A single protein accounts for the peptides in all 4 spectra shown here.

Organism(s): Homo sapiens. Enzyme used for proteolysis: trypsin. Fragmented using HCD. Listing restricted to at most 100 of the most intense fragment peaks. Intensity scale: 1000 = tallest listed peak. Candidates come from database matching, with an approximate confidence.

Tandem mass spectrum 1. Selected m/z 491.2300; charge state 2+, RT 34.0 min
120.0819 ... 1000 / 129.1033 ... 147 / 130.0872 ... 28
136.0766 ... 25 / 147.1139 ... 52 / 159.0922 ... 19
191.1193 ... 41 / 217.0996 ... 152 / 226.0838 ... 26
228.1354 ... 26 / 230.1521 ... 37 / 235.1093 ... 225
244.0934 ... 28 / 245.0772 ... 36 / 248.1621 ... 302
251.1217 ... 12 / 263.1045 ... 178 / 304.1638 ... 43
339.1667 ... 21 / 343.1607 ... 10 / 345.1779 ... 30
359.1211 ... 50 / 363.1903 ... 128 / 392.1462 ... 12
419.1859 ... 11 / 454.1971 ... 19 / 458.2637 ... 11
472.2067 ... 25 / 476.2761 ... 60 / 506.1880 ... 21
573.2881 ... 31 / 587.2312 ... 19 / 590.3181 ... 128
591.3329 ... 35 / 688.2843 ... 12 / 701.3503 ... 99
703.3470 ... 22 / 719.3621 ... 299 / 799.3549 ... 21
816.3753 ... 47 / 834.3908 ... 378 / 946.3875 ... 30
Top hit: FDQ[Deamidated]NLDTK (99%)
Fragment assignments:
- 120.0819: F immonium
- 129.1033: y1-18
- 130.0872: y1-17
- 147.1139: y1
- 228.1354: NL internal
- 230.1521: y2-18
- 235.1093: a2
- 244.0934: Q[Deamidated]N internal
- 245.0772: DQ[Deamidated] internal
- 248.1621: y2
- 263.1045: b2
- 343.1607: NLD internal
- 345.1779: y3-18
- 359.1211: DQ[Deamidated]N internal
- 363.1903: y3
- 392.1462: b3
- 458.2637: y4-18
- 472.2067: DQ[Deamidated]NL internal
- 476.2761: y4
- 506.1880: b4
- 573.2881: y5-17
- 590.3181: y5
- 701.3503: y6-18
- 719.3621: y6
- 816.3753: y7-18
- 834.3908: y7

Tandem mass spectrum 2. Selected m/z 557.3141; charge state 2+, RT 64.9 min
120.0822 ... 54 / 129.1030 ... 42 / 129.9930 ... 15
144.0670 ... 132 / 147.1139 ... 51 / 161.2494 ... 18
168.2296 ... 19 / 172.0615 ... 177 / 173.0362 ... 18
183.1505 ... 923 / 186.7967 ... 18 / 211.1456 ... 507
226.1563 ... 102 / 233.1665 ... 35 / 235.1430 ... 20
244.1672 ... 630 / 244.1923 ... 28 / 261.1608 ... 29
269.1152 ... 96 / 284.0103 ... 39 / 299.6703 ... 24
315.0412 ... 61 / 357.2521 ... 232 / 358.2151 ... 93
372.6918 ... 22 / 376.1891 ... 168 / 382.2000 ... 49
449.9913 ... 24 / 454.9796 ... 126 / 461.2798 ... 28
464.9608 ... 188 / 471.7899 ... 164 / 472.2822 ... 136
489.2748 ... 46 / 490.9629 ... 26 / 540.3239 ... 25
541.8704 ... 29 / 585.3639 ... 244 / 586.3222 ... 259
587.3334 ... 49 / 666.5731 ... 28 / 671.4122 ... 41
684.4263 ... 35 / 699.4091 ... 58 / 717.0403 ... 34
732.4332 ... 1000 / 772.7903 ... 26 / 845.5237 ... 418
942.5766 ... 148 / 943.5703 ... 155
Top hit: [Acetyl]-EPLFLDLPK (99%)
Fragment assignments:
- 120.0822: F immonium
- 129.1030: y1-18
- 144.0670: a1
- 147.1139: y1
- 172.0615: b1
- 183.1505: PL-28 internal
- 211.1456: PL internal
- 226.1563: y2-18
- 233.1665: LF-28 internal
- 244.1672: y2
- 261.1608: LF internal
- 269.1152: b2
- 357.2521: y3
- 358.2151: PLF internal
- 376.1891: FLD internal
- 382.2000: b3
- 471.7899: y8(2+)
- 472.2822: y4
- 489.2748: LFLD internal
- 585.3639: y5
- 699.4091: PLFLDL internal
- 732.4332: y6
- 845.5237: y7
- 942.5766: y8

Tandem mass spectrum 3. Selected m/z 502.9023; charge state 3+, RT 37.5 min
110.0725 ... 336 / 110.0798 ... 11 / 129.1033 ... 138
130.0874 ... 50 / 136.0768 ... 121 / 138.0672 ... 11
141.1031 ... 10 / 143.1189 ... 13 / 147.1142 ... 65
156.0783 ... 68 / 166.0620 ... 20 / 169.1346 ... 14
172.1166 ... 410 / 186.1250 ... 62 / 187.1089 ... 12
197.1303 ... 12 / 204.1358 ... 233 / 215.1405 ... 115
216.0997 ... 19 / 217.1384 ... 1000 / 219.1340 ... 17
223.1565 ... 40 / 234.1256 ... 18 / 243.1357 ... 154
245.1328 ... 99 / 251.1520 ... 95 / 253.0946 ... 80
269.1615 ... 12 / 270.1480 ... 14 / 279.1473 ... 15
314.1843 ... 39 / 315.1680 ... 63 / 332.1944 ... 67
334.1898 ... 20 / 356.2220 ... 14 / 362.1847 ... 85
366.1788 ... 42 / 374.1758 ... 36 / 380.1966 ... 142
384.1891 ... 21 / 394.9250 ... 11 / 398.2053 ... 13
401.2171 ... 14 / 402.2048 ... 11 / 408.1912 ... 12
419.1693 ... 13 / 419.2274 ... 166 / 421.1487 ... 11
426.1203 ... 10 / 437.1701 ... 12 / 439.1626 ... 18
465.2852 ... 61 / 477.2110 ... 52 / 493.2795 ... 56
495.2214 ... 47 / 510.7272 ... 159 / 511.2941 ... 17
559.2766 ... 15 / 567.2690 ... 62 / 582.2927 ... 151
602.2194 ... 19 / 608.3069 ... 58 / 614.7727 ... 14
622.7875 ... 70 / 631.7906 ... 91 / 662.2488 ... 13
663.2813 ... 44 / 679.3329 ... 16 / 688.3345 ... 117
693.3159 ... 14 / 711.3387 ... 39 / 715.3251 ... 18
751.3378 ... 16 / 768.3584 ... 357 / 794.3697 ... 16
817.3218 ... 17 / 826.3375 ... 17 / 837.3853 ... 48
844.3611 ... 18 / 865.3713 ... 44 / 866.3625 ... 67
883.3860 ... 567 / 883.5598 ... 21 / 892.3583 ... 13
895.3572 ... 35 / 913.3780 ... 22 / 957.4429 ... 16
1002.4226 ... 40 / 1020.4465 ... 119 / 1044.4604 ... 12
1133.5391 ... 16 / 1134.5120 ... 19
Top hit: MIELHN[Deamidated]GEYSQGK (99%)
Fragment assignments:
- 110.0725: H immonium
- 129.1033: y1-18
- 130.0874: y1-17
- 136.0768: Y immonium
- 147.1142: y1
- 186.1250: y2-18
- 187.1089: y2-17
- 204.1358: y2
- 215.1405: IE-28 internal
- 216.0997: SQ internal
- 217.1384: a2
- 223.1565: LH-28 internal
- 243.1357: IE internal
- 245.1328: b2
- 251.1520: LH internal
- 253.0946: HN[Deamidated] internal
- 314.1843: y3-18
- 315.1680: y3-17
- 332.1944: y3
- 356.2220: IEL internal
- 362.1847: ELH-18 internal
- 366.1788: LHN[Deamidated] internal
- 374.1758: b3
- 380.1966: ELH internal
- 401.2171: y4-18
- 402.2048: y4-17
- 419.2274: y4
- 437.1701: GEYS internal
- 439.1626: HN[Deamidated]GE internal
- 493.2795: IELH internal
- 495.2214: ELHN[Deamidated] internal
- 510.7272: y9(2+)
- 567.2690: y10(2+)
- 582.2927: y5
- 622.7875: y11-18(2+)
- 631.7906: y11(2+)
- 679.3329: y12-18(2+)
- 688.3345: y12(2+)
- 711.3387: y6
- 751.3378: y7-17
- 768.3584: y7
- 865.3713: y8-18
- 866.3625: y8-17
- 883.3860: y8
- 1020.4465: y9
- 1133.5391: y10

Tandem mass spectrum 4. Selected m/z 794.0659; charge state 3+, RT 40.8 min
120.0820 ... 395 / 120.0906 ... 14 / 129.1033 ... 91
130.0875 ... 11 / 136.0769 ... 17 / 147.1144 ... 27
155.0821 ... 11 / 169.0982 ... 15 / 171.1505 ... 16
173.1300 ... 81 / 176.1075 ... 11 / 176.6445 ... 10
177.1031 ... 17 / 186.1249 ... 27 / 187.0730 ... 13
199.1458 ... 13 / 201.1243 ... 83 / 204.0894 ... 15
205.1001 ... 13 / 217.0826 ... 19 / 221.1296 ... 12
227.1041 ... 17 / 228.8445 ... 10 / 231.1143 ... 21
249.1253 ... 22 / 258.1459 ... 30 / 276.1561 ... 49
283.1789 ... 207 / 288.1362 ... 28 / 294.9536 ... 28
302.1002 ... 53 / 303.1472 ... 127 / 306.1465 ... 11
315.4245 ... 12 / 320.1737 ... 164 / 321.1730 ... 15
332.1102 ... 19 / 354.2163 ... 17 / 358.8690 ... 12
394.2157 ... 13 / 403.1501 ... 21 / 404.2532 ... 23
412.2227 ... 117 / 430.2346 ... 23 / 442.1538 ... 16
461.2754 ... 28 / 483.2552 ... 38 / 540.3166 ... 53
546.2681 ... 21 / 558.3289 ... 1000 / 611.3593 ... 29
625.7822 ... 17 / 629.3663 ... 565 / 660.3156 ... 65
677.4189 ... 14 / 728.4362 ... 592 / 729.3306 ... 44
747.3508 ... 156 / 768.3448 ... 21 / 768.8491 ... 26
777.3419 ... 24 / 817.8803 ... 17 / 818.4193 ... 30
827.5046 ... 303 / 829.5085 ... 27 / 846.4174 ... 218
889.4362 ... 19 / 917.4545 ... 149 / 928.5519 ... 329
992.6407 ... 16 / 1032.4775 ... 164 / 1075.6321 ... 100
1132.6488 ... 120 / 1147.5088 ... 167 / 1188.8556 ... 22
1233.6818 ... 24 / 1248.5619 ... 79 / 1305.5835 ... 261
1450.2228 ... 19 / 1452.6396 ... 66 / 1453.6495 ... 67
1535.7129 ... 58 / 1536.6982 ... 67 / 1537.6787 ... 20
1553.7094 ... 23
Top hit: YRPENSVAN[Deamidated]DTGFTVVAPGKEK (99%)
Fragment assignments:
- 120.0820: F immonium
- 129.1033: y1-18
- 130.0875: y1-17
- 136.0769: Y immonium
- 147.1144: y1
- 155.0821: PG internal
- 169.0982: AP internal
- 171.1505: VV-28 internal
- 173.1300: TV-28 internal
- 177.1031: GF-28 internal
- 186.1249: GK internal
- 187.0730: AN[Deamidated] internal
- 199.1458: VV internal
- 201.1243: TV internal
- 205.1001: GF internal
- 217.0826: DT internal
- 221.1296: FT-28 internal
- 227.1041: PE internal
- 231.1143: FT-18 internal
- 249.1253: FT internal
- 258.1459: y2-18
- 276.1561: y2
- 283.1789: PGK internal
- 288.1362: TGF-18 internal
- 302.1002: AN[Deamidated]D internal
- 303.1472: b2-17
- 306.1465: TGF internal
- 320.1737: b2
- 332.1102: N[Deamidated]DT internal
- 354.2163: APGK internal
- 403.1501: AN[Deamidated]DT internal
- 404.2532: y3
- 412.2227: PGKE internal
- 461.2754: y4
- 540.3166: y5-18
- 546.2681: b4
- 558.3289: y5
- 611.3593: y6-18
- 629.3663: y6
- 660.3156: b5
- 728.4362: y7
- 729.3306: b6-18
- 747.3508: b6
- 768.3448: b14-18(2+)
- 768.8491: b14-17(2+)
- 777.3419: b14(2+)
- 817.8803: b15-18(2+)
- 818.4193: a7
- 827.5046: y8
- 846.4174: b7
- 917.4545: b8
- 928.5519: y9
- 1032.4775: b9
- 1075.6321: y10
- 1132.6488: y11
- 1147.5088: b10
- 1233.6818: y12
- 1248.5619: b11
- 1305.5835: b12
- 1452.6396: b13
- 1453.6495: b13+i
- 1553.7094: b14

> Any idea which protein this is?
Cathepsin L2 (CTSV, O60911).

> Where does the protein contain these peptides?
FDQNLDTK (21-28), MIELHNGEYSQGK (58-70), EPLFLDLPK (108-116), YRPENSVANDTGFTVVAPGKEK (213-234).

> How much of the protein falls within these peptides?
Coverage: 52 of 334 residues, 16%.